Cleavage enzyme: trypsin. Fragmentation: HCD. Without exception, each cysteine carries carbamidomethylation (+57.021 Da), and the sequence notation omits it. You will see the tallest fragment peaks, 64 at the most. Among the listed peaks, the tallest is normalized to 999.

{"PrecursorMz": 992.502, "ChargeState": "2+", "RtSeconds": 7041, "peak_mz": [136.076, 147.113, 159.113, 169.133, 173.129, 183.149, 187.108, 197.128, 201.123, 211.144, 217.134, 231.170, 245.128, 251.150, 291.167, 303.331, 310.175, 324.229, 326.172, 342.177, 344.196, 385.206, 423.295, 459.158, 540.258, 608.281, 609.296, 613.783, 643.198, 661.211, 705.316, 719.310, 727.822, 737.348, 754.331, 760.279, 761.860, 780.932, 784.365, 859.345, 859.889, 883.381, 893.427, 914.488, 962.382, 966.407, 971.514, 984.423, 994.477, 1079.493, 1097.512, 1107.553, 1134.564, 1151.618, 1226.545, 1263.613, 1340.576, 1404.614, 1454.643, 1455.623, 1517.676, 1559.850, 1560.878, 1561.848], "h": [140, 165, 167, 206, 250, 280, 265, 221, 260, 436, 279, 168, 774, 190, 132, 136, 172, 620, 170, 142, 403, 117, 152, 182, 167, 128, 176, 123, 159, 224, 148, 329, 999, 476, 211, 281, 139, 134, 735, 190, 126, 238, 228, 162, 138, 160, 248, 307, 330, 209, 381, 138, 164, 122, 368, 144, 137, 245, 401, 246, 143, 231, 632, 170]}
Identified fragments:
y2 +VL: 231.17
b2 +HL: 251.15
b7: 754.33
b8 +E: 883.38
b9 +T: 984.42
b10 +L: 1097.51
b11 +E: 1226.55
b11++: 613.78
b12 +N: 1340.58
b13 +N: 1454.64
b13++: 727.82
b14++ +I: 784.37
b9-H2O: 966.41
b10-H2O: 1079.49
b10-H2O++: 540.26
b13-NH3++: 719.31
int(NNI): 342.18
Proposed peptide: HLSETADETLENNIVSVL
Posterior probability: 0.99
Theoretical neutral mass: 1982.9797 Da | Explained intensity: 32% | Backbone bonds with an ion: 10 of 17 | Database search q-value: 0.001 | Stretches of unproven order: H1-L2, S3-D7, V15-S16, V17-L18